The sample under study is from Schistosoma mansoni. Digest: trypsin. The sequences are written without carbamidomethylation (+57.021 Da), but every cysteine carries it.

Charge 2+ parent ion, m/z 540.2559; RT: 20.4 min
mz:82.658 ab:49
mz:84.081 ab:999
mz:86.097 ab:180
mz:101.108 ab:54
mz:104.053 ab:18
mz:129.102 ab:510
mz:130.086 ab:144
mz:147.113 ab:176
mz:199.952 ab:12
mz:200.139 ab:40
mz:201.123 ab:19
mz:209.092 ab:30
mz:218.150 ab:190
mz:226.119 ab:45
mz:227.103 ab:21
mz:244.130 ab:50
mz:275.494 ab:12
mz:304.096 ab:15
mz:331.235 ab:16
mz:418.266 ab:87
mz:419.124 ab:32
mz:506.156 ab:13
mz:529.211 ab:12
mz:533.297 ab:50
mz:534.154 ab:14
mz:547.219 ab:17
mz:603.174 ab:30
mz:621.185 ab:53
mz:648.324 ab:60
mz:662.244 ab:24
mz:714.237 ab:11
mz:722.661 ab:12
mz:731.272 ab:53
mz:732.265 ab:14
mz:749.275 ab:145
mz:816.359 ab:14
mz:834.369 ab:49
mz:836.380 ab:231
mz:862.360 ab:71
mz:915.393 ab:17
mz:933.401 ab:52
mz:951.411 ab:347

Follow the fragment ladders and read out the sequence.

With m/z 540.2559 and charge 2+, the precursor has a neutral mass of 1078.497 Da.

y ladder, read from the C-terminal end, beginning with water plus a proton (19.018):
y1 147.113: +128.095 = K
y2 218.150: +71.037 = A
y3 331.235: +113.085 = L/I
y4 418.266: +87.031 = S
y5 533.297: +115.031 = D
y6 648.324: +115.027 = D
y8 836.380: +188.056 = a gap that fits G + M (order open)
y9 951.411: +115.031 = D
Beyond the last y ion, up to the whole peptide (MH+): 128.09 = K

b series, N-terminal end first, starting from the mass of a proton (1.007):
b2 244.130: +243.123 = a gap that fits D + K, or R + S (order open)
b(n) 547.219: +303.089 = a gap, left open
b(n) 662.244: +115.025 = D
b(n) 749.275: +87.031 = S
b(n) 862.360: +113.085 = L/I
b(n) 933.401: +71.041 = A
From the last b ion up to MH+ less water: 128.09 = K

That gives KD[gap 188.056]DDSLAK; these steps do not settle the rest. Read L as L or I.

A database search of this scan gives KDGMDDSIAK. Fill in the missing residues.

188.056 Da is GM, whose residues add up to 188.062.
Peptide mass: 1078.496 Da (calculated).

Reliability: 99%
Peaks accounted for: 84.081 Imm-K-NH3; 86.097 Imm-L/I; 101.108 a1; 104.053 Imm-M; 129.102 y1-H2O; 130.086 y1-NH3; 147.113 y1; 200.139 y2-H2O; 201.123 y2-NH3; 218.150 y2; 226.119 b2-H2O; 227.103 b2-NH3; 244.130 b2; 304.096 internal DGM; 331.235 y3; 418.266 y4; 419.124 internal DGMD; 529.211 b5-H2O; 533.297 y5; 547.219 b5; 648.324 y6; 662.244 b6; 731.272 b7-H2O; 749.275 b7; 834.369 a8; 836.380 y8; 862.360 b8; 915.393 b9-H2O; 933.401 b9; 951.411 y9